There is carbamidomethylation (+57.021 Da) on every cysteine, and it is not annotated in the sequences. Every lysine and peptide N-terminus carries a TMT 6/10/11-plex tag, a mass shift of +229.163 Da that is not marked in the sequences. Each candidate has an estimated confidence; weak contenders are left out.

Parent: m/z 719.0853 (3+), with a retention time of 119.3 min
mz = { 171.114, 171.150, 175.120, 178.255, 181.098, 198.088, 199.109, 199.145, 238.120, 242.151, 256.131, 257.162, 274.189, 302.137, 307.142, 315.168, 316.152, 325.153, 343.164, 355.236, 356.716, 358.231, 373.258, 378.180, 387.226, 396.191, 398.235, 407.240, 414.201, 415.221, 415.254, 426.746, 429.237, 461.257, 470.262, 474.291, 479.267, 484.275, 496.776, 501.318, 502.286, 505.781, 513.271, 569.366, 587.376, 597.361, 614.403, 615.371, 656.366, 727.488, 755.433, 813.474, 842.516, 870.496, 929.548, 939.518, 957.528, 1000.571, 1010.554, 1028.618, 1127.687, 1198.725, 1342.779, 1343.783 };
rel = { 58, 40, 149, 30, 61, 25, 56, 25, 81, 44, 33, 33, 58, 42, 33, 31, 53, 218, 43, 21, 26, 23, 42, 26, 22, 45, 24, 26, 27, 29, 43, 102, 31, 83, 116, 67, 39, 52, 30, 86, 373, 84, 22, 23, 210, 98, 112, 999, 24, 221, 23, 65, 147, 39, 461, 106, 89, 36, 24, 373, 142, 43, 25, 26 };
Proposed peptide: GAGSLPTGSAVVSDIIQVVR
Confidence in the match: very strong
Lower-ranked matches: none in contention
Chemical formula: C91[13C]4H164N25[15N]O30; Matched intensity: 84%; Backbone bonds with an ion: 17 of 19; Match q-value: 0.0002; Protein: Homoserine dehydrogenase (Dhaf_2479, B8FU93)
Annotation:
b5	615.371
y8	929.548
y9	1028.618
b4	502.286
y6	727.488
a5	587.376
y1	175.120
y7	842.516
y10	1127.687
internal DIIQ	470.262
y5	614.403
b9-H2O	939.518
b5-H2O	597.361
b9	957.528
y4	501.318
internal PTG-H2O	238.120
a4	474.291
b7	813.474
internal PT-H2O	181.098
internal AV	171.114
y2	274.189
internal PT	199.109
internal SDI	316.152
b4-H2O	484.275
internal IQ	242.151
b3	415.254
y11	1198.725
internal PTGS	343.164
internal VSD	302.137
y3	373.258
internal VV-CO	171.150
b8	870.496
internal PTG	256.131
y2-NH3	257.162
internal SDII	429.237
internal GSAV	315.168
internal VSDI	415.221
internal PTGSA	414.201
y13 iso1	1343.783
y13	1342.779
internal VV	199.145
b10-H2O	1010.554
b2	358.231
internal PTGSAV	513.271
internal IIQ	355.236

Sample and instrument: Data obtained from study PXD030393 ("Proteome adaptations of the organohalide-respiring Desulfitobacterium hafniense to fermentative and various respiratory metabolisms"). Sample species: Desulfitobacterium hafniense DCB-2. Conditions of this sample: strain: DCB-2; material: cells; extract: OFF-Gel peptide fraction; fraction: 07. Digestion enzyme: trypsin. Fragmentation by HCD; spectra measured on Orbitrap Fusion Lumos.